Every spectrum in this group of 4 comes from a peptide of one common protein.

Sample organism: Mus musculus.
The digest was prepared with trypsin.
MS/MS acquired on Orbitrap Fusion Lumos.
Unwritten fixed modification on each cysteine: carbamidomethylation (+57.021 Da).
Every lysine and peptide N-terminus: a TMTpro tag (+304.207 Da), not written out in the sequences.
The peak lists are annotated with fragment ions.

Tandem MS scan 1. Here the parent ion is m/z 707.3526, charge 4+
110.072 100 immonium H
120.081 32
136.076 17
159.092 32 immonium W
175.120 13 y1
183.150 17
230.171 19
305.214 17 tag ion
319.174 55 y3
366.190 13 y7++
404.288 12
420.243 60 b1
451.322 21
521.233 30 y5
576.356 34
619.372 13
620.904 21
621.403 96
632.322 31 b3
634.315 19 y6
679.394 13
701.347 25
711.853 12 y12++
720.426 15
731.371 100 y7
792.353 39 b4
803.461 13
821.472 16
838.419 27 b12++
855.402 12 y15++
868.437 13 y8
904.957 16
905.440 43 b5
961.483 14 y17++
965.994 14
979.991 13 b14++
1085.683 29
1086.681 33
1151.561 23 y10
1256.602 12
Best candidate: DPDCLLVATDRDPWHPLSDGSR
Chance of being right: 99%
Alternative assignments: nothing close

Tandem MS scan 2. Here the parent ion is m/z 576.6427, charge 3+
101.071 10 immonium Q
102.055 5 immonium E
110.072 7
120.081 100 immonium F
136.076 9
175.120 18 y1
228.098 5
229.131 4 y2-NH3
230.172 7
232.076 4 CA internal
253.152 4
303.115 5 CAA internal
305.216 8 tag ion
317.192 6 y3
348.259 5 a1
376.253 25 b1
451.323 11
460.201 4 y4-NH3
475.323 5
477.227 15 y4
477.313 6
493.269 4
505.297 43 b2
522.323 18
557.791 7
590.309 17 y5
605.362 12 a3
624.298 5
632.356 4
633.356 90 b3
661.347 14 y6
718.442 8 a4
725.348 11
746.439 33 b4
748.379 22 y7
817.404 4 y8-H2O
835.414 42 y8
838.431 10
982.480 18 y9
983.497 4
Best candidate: AEQLFSSALCAAR
Chance of being right: 99%
Alternative assignments: nothing close

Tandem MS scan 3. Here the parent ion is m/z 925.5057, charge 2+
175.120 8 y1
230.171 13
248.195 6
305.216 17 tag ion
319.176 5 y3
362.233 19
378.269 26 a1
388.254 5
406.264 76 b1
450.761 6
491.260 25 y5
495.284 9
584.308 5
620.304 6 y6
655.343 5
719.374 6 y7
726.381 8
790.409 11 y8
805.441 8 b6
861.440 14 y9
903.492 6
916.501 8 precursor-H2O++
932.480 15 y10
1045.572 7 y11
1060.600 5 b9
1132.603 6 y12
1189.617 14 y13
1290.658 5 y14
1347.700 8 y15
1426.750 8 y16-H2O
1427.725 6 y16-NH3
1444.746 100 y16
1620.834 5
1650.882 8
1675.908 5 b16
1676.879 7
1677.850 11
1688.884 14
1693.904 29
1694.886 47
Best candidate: TPGTGSLAAAVETASGR
Chance of being right: 99%
Alternative assignments: nothing close

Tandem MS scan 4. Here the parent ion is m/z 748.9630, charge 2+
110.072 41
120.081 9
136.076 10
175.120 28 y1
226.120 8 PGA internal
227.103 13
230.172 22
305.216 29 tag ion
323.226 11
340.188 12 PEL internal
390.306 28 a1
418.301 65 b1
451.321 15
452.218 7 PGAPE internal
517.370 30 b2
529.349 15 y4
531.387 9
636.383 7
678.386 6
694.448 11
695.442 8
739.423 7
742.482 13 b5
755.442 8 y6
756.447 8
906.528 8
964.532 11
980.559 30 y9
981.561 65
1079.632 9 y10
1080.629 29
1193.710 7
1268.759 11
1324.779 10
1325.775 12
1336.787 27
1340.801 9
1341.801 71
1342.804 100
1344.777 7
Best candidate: IVPGAPELLQR
Chance of being right: 99%
Alternative assignments: nothing close

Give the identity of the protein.
Chronophin (Pdxp, P60487).

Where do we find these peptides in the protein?
IVPGAPELLQR (36-46), AEQLFSSALCAAR (82-94), DPDCLLVATDRDPWHPLSDGSR (164-185), TPGTGSLAAAVETASGR (186-202).

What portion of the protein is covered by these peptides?
They cover 63 of 292 residues (22%).